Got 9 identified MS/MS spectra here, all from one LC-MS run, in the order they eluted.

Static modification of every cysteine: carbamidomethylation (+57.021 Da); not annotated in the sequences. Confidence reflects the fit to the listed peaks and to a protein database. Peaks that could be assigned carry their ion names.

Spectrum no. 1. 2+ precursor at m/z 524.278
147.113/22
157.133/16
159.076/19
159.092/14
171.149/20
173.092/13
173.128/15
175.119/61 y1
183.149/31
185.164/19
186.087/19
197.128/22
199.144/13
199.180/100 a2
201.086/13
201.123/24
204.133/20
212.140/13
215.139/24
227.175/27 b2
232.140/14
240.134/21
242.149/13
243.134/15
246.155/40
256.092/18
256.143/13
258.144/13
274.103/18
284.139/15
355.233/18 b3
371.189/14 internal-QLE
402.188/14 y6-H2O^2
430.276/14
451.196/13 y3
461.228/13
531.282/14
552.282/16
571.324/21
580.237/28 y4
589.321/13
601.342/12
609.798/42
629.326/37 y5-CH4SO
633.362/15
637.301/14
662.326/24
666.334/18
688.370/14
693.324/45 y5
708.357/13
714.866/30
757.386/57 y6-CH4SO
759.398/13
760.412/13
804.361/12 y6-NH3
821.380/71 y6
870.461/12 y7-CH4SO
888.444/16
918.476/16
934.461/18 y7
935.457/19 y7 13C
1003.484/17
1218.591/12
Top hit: IIQLEM(ox)ER
Confidence: 0.99

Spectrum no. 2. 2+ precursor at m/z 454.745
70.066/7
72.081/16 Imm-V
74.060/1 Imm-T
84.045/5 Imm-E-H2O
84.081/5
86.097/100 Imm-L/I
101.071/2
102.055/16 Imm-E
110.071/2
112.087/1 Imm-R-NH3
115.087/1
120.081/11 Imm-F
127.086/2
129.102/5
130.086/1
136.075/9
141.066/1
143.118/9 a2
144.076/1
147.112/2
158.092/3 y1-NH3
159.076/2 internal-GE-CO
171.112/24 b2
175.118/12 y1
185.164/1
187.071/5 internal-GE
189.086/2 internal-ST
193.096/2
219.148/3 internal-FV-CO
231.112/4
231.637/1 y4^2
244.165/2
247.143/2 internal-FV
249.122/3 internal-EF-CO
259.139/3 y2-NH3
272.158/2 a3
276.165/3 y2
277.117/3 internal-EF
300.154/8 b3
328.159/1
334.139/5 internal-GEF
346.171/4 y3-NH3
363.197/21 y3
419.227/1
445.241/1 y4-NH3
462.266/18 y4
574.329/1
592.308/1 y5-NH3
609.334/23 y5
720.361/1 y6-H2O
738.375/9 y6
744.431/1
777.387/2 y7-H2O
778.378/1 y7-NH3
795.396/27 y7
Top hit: LGEFVSTR
Confidence: 0.99

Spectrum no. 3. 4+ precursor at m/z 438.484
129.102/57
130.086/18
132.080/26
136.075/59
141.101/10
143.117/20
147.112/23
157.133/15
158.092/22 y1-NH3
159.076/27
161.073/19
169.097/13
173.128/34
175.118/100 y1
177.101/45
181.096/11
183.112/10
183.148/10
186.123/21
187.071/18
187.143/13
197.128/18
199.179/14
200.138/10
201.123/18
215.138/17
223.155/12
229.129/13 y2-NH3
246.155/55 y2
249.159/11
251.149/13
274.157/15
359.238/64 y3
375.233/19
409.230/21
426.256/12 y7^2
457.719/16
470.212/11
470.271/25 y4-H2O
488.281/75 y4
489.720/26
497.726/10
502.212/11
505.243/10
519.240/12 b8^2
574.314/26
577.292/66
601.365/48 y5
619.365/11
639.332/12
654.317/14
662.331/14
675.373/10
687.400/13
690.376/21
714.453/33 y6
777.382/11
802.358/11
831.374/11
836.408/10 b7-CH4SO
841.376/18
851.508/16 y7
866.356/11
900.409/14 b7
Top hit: NM(ox)RPTFHHLLELAR
Confidence: 0.98

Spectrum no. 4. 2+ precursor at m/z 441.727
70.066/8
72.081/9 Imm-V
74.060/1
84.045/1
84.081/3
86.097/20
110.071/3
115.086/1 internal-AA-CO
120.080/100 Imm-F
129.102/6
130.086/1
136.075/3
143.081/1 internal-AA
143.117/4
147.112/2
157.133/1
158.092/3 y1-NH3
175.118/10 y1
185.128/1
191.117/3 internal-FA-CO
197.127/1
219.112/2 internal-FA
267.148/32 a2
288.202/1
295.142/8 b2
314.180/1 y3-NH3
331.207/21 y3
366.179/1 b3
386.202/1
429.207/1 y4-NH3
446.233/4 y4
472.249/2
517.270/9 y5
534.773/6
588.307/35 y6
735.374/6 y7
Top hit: FFAADGVR
Confidence: 0.99

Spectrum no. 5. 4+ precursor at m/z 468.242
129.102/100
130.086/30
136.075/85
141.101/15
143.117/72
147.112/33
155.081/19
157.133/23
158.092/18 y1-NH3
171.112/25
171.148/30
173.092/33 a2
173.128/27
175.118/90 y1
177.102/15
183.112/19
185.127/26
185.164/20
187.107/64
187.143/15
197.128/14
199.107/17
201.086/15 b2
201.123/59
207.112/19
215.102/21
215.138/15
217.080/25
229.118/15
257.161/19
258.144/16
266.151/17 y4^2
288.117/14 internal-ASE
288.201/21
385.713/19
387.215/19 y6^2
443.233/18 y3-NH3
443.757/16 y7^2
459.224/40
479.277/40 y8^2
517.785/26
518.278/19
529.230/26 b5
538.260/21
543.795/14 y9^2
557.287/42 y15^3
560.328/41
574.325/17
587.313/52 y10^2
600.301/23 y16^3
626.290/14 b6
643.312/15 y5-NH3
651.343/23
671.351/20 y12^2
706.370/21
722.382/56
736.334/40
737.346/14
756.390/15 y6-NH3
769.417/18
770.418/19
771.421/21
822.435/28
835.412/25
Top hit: AEGRDPASEALLEAERR
Confidence: 0.99

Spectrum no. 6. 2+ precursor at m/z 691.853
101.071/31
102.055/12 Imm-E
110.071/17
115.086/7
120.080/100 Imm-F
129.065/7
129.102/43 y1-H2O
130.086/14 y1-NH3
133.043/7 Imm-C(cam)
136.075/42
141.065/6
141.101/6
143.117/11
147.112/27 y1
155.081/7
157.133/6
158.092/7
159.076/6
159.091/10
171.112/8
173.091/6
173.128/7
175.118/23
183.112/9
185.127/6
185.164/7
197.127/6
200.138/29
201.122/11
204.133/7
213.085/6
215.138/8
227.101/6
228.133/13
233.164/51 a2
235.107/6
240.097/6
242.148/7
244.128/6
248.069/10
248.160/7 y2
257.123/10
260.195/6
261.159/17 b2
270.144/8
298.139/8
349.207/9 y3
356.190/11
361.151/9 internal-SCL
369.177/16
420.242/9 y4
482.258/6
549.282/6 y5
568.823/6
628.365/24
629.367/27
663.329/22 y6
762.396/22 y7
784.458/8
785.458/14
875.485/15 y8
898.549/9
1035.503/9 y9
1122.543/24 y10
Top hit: LFSCLVNEATTK
Confidence: 0.99

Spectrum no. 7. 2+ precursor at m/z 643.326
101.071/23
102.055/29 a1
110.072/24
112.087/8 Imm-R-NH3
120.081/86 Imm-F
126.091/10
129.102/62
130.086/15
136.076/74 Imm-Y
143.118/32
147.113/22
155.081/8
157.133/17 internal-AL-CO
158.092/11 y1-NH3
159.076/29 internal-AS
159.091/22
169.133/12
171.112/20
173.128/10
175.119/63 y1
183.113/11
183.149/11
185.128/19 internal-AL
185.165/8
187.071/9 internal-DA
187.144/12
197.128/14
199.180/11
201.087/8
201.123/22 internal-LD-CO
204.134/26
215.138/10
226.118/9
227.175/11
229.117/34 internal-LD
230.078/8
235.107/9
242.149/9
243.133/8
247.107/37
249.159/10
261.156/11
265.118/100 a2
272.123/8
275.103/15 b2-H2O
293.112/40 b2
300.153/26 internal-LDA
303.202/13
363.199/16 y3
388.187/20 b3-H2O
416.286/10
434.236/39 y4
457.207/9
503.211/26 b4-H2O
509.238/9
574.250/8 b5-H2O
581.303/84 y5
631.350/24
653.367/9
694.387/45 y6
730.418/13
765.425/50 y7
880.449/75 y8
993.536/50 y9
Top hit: EYLDALFASTR
Confidence: 0.99

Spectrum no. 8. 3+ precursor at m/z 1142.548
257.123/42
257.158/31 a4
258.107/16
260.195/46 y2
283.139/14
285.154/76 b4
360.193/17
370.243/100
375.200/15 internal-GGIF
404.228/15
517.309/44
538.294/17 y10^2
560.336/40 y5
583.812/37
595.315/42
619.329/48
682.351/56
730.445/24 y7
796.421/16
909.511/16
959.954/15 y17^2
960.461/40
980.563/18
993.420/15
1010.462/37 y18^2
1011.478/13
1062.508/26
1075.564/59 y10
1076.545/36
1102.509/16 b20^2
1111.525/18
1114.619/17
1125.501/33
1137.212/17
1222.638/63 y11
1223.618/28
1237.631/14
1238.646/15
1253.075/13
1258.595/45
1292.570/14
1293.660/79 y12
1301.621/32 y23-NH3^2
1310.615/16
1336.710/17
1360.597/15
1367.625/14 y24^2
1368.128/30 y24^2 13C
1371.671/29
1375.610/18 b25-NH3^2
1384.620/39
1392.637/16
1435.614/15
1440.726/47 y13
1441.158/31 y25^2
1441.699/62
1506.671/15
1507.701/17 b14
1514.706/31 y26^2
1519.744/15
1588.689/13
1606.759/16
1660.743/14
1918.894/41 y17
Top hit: GLGGIFFDDQNNKTPDEHFAFSEEAVNSVIK
Confidence: 0.90

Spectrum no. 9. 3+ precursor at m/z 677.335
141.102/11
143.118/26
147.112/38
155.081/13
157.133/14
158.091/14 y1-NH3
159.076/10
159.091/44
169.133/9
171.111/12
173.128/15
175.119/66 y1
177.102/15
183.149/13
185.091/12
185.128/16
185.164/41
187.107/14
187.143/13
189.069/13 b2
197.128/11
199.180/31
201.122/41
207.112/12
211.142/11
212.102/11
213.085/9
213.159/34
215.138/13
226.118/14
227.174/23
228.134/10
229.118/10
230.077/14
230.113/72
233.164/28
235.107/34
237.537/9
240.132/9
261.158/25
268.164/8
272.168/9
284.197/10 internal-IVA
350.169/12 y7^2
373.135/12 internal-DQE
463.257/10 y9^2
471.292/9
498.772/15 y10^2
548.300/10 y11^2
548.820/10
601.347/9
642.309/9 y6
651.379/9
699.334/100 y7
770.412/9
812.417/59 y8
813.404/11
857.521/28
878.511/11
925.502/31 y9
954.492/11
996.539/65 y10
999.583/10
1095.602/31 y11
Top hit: MGFNDQEIVALLGAHAMGR
Confidence: 0.90

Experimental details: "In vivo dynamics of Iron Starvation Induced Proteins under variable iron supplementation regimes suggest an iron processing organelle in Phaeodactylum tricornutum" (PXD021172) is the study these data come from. Taxonomy: Phaeodactylum tricornutum. The study follows the in vivo localisation of fluorescently tagged iron starvation induced proteins in the diatom Phaeodactylum tricornutum under different iron sources and iron status. A global proteomic analysis compared iron-deficient cells with iron-deficient cells exposed to the siderophore-analogue gallium-desferrichrome (Ga(III)-DFCH) to identify cellular responses to siderophores. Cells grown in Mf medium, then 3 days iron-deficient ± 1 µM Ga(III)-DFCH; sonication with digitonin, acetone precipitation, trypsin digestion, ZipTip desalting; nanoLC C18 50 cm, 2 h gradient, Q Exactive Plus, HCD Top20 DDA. Conditions of this sample: material: cells. The enzyme used for digestion was trypsin. The measurements were made on Q Exactive Plus.